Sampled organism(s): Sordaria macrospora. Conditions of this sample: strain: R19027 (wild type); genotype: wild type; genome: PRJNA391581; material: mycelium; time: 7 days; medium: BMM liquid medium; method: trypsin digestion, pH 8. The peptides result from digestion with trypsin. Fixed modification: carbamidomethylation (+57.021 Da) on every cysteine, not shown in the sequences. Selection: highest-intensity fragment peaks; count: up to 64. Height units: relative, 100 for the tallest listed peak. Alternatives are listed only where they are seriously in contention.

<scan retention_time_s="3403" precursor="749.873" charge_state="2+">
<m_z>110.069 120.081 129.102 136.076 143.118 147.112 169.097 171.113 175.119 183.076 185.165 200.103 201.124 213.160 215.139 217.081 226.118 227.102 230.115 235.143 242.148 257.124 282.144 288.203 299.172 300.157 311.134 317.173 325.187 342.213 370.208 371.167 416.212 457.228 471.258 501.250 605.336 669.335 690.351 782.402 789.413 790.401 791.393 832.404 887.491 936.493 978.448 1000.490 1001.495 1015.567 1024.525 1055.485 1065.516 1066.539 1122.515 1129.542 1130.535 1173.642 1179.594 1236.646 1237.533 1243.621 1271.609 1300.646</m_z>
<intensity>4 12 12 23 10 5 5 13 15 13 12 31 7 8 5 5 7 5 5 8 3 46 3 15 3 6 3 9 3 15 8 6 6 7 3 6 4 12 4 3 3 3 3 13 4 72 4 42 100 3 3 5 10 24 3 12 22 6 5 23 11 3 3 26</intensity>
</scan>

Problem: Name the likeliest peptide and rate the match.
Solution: {"AQGLEPAYSFM[Oxidation]IR": "99%"}

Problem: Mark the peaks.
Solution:
| m/z | ion |
|---|---|
| 120.08 | imm. F |
| 136.08 | imm. Y |
| 175.12 | y1 |
| 183.08 | b2-NH3 |
| 200.10 | b2 |
| 257.12 | b3 |
| 282.14 | int. GLE-H2O |
| 288.20 | y2 |
| 299.17 | int. QGL |
| 300.16 | int. GLE |
| 342.21 | a4 |
| 370.21 | b4 |
| 605.34 | y5-CH4SO |
| 669.34 | y5 |
| 832.40 | y6 |
| 936.49 | y8-CH4SO |
| 1000.49 | y8 |
| 1129.54 | y9 |

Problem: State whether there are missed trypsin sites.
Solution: None.